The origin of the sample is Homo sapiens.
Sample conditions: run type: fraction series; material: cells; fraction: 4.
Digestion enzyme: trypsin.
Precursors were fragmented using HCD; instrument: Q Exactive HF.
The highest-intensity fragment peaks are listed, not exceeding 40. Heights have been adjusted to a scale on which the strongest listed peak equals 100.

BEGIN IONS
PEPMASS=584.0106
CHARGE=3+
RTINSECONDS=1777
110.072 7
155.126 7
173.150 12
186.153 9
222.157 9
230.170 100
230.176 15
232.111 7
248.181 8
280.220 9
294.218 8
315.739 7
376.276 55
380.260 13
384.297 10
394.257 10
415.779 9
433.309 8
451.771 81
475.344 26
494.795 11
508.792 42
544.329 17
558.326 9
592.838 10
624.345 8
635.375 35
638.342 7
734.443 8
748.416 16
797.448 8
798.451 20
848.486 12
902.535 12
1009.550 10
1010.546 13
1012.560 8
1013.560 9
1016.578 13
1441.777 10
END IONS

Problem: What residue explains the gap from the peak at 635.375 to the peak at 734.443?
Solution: That is a gap of 99.068, so it matches valine (V) (residue mass 99.068).

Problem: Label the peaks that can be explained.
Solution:
376.276: y1 +K(tmt)
475.344: y2 +V
635.375: y3 +C(cam)
734.443: y4 +V
848.486: y5 +N
294.218: b1²⁺ +(tmt)-K(tmt)
394.257: b3²⁺ +AE
902.535: b4 +D
451.771: b4²⁺
1016.578: b5 +N
508.792: b5²⁺
558.326: b6²⁺ +V
638.342: b7²⁺ +C(cam)
230.170: whole tag

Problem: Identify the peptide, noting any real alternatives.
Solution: (tmt)-K(tmt)AEDNVC(cam)VK(tmt)
Reliability: 0.99